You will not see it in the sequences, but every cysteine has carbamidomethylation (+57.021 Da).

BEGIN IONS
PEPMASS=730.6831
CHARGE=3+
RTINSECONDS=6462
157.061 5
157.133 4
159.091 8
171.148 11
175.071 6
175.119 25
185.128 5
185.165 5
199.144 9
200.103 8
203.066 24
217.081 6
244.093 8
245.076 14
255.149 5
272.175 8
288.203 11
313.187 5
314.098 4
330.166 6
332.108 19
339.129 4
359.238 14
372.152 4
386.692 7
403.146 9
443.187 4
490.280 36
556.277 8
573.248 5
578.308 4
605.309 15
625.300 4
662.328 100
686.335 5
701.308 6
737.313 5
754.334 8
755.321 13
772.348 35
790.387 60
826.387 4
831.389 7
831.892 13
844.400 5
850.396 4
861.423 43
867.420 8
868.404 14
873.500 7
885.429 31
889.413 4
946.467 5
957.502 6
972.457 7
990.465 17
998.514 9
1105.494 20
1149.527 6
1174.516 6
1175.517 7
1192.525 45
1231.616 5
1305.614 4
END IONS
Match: IAQNESELISDEAQGDMALR
Estimated confidence: 99%
PTMs: none
Calculated monoisotopic mass: 2189.0270 Da
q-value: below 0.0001
From protein: Unconventional myosin-VI (Myo6, Q64331)
Location: 1016-1035
Peak assignments: 662.328: y6; 790.387: y7; 1192.525: y11; 861.423: y8; 490.280: y4; 772.348: b7; 885.429: b8; 175.119: y1; 203.066: internal SD; 1105.494: y10; 332.108: internal SDE; 990.465: y9; 605.309: y5; 868.404: b8-17; 245.076: internal DE; 359.238: y3; 755.321: b7-17; 288.203: y2; 403.146: internal SDEA; 998.514: b9; 244.093: internal NE; 867.420: b8-18; 556.277: b5; 754.334: b7-18; 200.103: internal AQ; 1175.517: y11-18 iso1; 972.457: y9-18; 386.692: y7-18^2; 217.081: internal ES; 1174.516: y11-18; 175.071: internal SD-28; 330.166: internal SEL; 185.128: b2; 844.400: y8-17; 313.187: b3; 314.098: internal SDE-18; 372.152: internal QNE; 157.133: a2; 625.300: b6-18; 443.187: internal AQNE; 1305.614: y12

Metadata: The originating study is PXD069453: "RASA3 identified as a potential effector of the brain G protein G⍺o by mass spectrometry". Species sampled: Mus musculus. Whole brain lysate pretreated with GDP or GTPγS; anti-Gαo or control IgG crosslinked-bead IP; short SDS-PAGE gel plug, in-gel trypsin digestion; nanoACQUITY UPLC C18, Q Exactive Plus DDA HCD. Sample conditions: material: whole brain lysate immunoprecipitate; treatment: control IgG IP; extract: gel plug in-gel tryptic digest. The protease used was trypsin. Acquired on Q Exactive Plus.